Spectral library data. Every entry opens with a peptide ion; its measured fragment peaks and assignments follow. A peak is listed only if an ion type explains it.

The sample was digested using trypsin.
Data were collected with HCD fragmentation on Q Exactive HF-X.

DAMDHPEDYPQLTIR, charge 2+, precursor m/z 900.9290
104.0546[0.04] [imm. M]
110.0731[0.34] [imm. H]
159.0787[0.03] [a2]
175.1214[0.13] [y1]
187.0739[0.05] [b2]
215.1419[0.01] [int(LT)]
225.1012[0.06] [int(DH-CO)]
226.1227[0.01] [int(PQ)]
227.1062[0.01] [int(PE)]
235.1229[0.04] [int(HP)]
247.0777[0.02] [int(MD)]
253.0965[0.09] [int(DH)]
271.1803[0.01] [y2-NH3]
288.2068[0.03] [y2]
318.1158[0.02] [b3]
342.1336[0.02] [int(PED)]
372.2286[0.02] [y3-NH3]
384.1388[0.04] [int(MDH)]
389.2559[0.06] [y3]
433.1446[0.05] [b4]
455.1764[0.04] [int(AMDH)]
479.1954[0.02] [int(DHPE)]
502.3453[0.02] [y4]
505.1980[0.01] [int(PEDY)]
542.2100[0.47] [a5]
552.1953[0.02] [b5-H2O]
570.2053[0.59] [b5]
616.3286[0.09] [y10²⁺]
630.4045[0.01] [y5]
675.8531[0.13] [y11-H2O²⁺]
684.8583[0.23] [y11²⁺]
727.4559[0.20] [y6]
733.3623[0.01] [y12-H2O²⁺]
742.3723[0.07] [y12²⁺]
796.3035[0.04] [b7]
807.8925[0.07] [y13²⁺]
834.4056[0.01] [y14-H2O²⁺]
843.4122[0.14] [y14²⁺]
890.5215[0.32] [y7]
891.9220[0.17] [parent-H2O²⁺]
911.3316[0.14] [b8]
1005.5505[0.08] [y8]
1074.3933[0.08] [b9]
1134.5928[0.07] [y9]
1213.6365[0.02] [y10-H2O]
1214.6263[0.02] [y10-NH3]
1231.6481[1.00] [y10]
1368.7118[0.03] [y11]
1412.5979[0.01] [b12]
1483.7357[0.02] [y12]
P(correct): 99%

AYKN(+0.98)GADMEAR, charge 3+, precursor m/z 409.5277
102.0563[0.17] [imm. E]
104.0547[0.38] [imm. M]
136.0780[0.86] [imm. Y]
158.0956[0.14] [y1-NH3]
175.1218[1.00] [y1]
207.1153[0.68] [a2]
235.1106[0.15] [b2]
246.1600[0.72] [y2]
375.2048[0.95] [y3]
496.7356[0.15] [y9²⁺]
506.2459[0.52] [y4]
578.2745[0.13] [y10²⁺]
621.2775[0.31] [y5]
721.3246[0.13] [b7]
846.3572[0.15] [y8-H2O]
864.3587[0.48] [y8]
P(correct): 95%

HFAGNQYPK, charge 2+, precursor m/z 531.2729
110.0731[1.00] [imm. H]
120.0826[0.04] [imm. F]
129.1042[0.34] [y1-H2O]
130.0883[0.03] [y1-NH3]
136.0777[0.22] [imm. Y]
147.1148[0.10] [y1]
226.1588[0.12] [y2-H2O]
243.1119[0.03] [int(NQ)]
244.1688[0.69] [y2]
257.1431[0.51] [a2]
264.1255[0.02] [b5²⁺]
285.1385[0.52] [b2]
300.1341[0.04] [int(GNQ)]
328.1561[0.03] [b6²⁺]
338.1660[0.11] [b3-H2O]
356.1764[0.06] [b3]
371.1720[0.04] [int(AGNQ)]
406.1791[0.02] [int(NQY)]
407.2386[0.08] [y3]
413.1994[0.04] [b4]
522.2670[0.11] [parent-H2O²⁺]
527.2422[0.05] [b5]
637.2952[0.02] [b6-H2O]
638.2770[0.02] [b6-NH3]
655.3043[0.25] [b6]
706.3656[0.09] [y6]
760.3726[0.03] [y7-NH3]
777.3988[0.50] [y7]
801.3494[0.04] [b7-NH3]
818.3696[0.19] [b7]
924.4720[0.30] [y8]
P(correct): 99%